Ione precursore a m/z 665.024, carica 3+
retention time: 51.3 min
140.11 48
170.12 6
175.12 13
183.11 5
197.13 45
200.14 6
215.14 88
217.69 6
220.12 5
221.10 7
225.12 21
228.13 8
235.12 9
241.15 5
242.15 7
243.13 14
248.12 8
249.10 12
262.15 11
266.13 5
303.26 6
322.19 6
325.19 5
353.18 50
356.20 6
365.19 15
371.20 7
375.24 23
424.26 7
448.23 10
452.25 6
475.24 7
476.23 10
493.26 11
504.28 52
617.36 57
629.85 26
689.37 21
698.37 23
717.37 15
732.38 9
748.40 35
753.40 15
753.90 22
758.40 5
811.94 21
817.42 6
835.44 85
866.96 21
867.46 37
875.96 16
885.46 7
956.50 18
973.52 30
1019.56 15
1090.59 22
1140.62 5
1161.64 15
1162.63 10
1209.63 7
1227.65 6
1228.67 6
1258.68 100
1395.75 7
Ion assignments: 175.12 (y1), 200.14 (int QV-CO), 215.14 (a2), 225.12 (b2-H2O), 228.13 (int QV), 235.12 (int HP), 242.15 (int IQ), 243.13 (b2), 262.15 (y2), 266.13 (int QH), 353.18 (b3-H2O), 356.20 (int QVQ), 365.19 (int VQH), 371.20 (b3), 375.24 (y3), 424.26 (int PAAK[Propionyl]), 452.25 (b4-H2O), 504.28 (y4), 617.36 (y5), 629.85 (y11²⁺), 689.37 (y12-H2O²⁺), 698.37 (y12²⁺), 717.37 (b6-H2O), 748.40 (y6), 753.40 (y13-H2O²⁺), 753.90 (y13-NH3²⁺), 811.94 (y14²⁺), 817.42 (y7-H2O), 835.44 (y7), 866.96 (y15-H2O²⁺), 867.46 (y15-NH3²⁺), 875.96 (y15²⁺), 885.46 (b8-H2O), 956.50 (b9-H2O), 1019.56 (y8), 1090.59 (y9), 1140.62 (b10-H2O), 1161.64 (y10), 1227.65 (b11-H2O), 1258.68 (y11), 1395.75 (y12)
Candidates, best first:
1. EIQVQHPAAK[Propionyl]SMIEISR (prob. 0.90)
Mods: propionylation on K10 | Formula: C86H145N25O27S | Calculated mass: 1992.0462 Da | Organism: Homo sapiens | Observed mass: 1992.050 Da | Order not shown by the fragments: E1-I2, V4-Q5

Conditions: Sample: Homo sapiens. Experimental condition: strain: U2OS; material: cells (histone gel bands from total extract). Enzymatic digestion was performed using trypsin. Data were collected with HCD fragmentation on Q Exactive HF.